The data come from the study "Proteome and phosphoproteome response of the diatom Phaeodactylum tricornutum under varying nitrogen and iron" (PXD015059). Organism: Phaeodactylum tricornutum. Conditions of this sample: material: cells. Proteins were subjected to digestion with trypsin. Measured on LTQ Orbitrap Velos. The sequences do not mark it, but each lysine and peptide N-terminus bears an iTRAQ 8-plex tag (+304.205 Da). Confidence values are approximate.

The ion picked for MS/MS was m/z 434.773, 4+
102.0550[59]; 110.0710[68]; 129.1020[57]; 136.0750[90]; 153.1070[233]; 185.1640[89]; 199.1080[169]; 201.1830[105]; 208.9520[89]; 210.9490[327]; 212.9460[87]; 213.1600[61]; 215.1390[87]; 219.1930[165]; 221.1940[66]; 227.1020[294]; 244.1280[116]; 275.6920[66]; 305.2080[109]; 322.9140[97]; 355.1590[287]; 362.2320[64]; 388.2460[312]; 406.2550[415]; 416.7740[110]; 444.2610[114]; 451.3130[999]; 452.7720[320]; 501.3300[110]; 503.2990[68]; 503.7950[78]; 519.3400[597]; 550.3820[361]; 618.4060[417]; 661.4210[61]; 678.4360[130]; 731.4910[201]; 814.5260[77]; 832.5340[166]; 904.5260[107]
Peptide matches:
* TIVLTPEQVK - firm, 99%
Formula: C65[13C]14H138N18[15N]2O22
Cleavages seen: 8 of 9
Species: Phaeodactylum tricornutum
Measured neutral mass: 1735.063 Da
Fragment annotation: 451.3130 is y1+, 550.3820 is y2+, 275.6920 is y2++, 678.4360 is y3+, 904.5260 is y5+, 452.7720 is y5++, 503.2990 is y6++, 406.2550 is b1+, 519.3400 is b2+, 618.4060 is b3+, 731.4910 is b4+, 832.5340 is b5+, 661.4210 is y3-NH3+, 444.2610 is y5-NH3++, 501.3300 is b2-H2O+, 814.5260 is b5-H2O+, 227.1020 is int(PE), 355.1590 is int(PEQ), 102.0550 is immonium E, 305.2080 is tag ion